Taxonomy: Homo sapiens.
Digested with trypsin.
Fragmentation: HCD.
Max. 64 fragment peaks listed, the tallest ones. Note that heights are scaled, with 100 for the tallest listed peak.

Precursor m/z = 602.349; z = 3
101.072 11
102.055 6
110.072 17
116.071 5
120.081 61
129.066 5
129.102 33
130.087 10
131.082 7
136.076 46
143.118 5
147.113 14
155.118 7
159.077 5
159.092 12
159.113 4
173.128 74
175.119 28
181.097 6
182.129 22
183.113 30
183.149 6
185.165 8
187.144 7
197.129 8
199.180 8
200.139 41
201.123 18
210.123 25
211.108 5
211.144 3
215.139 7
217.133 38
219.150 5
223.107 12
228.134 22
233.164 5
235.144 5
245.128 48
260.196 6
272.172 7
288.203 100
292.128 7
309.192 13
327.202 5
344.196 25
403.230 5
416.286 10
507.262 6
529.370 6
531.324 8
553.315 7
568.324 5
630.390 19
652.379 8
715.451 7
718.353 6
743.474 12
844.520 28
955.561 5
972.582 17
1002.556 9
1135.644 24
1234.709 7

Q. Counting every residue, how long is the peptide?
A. It contains 15 residues.

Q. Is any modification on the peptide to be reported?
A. No modifications to list.

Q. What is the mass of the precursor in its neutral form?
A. From (m/z − 1.00728) × 3 we get 1804.025 Da.

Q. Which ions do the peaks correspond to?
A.
mz,ion
175.12,y(1) +R
288.20,y(2) +I
403.23,y(3) +D
531.32,y(4) +K
630.39,y(5) +V
743.47,y(6) +I
844.52,y(7) +T
972.58,y(8) +Q
1135.64,y(9) +Y
568.32,y(9)++
1234.71,y(10) +V
228.13,b(2) +QV
327.20,b(3) +V
955.56,y(8)-NH3
210.12,b(2)-H2O
211.11,b(2)-NH3
309.19,b(3)-H2O
553.32,b(5)-H2O
652.38,b(6)-H2O
101.07,a(1)
200.14,a(2)
187.14,internal-TI-CO
197.13,internal-VP
215.14,internal-TI
217.13,internal-PF-CO
245.13,internal-PF
292.13,internal-YQ
344.20,internal-VPF
507.26,internal-PFVY
120.08,Imm-F
136.08,Imm-Y

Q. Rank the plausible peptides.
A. {"QVVPFVYQTIVKDIR": "99%"}

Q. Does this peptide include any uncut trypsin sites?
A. The enzyme failed to cut after K12, giving a count of 1.